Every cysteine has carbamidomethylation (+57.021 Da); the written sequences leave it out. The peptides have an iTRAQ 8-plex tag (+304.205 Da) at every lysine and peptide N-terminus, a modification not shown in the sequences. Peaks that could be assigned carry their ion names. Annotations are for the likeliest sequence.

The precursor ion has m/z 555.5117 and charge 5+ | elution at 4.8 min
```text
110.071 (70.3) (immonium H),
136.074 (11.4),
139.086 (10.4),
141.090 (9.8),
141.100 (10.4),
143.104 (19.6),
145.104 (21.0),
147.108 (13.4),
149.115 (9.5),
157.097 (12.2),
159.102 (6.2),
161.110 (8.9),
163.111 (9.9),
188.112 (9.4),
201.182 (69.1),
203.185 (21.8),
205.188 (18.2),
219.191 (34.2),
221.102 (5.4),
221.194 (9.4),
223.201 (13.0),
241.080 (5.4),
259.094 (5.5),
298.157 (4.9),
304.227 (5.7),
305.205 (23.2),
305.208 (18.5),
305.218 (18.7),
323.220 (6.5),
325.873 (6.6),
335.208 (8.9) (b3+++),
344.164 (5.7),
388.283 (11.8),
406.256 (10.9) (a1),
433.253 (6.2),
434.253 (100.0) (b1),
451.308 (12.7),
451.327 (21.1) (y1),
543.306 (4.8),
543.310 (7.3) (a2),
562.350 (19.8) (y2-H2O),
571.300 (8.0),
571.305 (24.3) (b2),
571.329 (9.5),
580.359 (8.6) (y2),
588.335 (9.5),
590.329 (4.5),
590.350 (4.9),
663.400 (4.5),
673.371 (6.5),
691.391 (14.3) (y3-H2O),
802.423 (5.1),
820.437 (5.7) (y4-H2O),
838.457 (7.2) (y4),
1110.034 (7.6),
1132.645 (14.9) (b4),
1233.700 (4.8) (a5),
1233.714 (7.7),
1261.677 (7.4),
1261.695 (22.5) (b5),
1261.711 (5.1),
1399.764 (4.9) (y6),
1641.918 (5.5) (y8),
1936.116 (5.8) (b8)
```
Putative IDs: {"EHKEEIEKEEEK": 0.99}
Modifications: only the fixed ones
Theoretical neutral mass: 2772.5580 Da
Backbone bonds with an ion: 9 of 11
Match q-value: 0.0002

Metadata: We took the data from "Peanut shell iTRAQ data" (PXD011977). Sample source (organism): Arachis hypogaea. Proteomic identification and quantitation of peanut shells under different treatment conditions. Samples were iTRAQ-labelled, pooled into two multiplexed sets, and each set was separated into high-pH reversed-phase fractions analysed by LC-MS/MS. Sample conditions: run type: fraction series; material: shell; extract: high-pH reversed-phase peptide fraction; itraq channels: mixed treatment conditions. The proteins underwent trypsin digestion. Measured on TripleTOF 5600.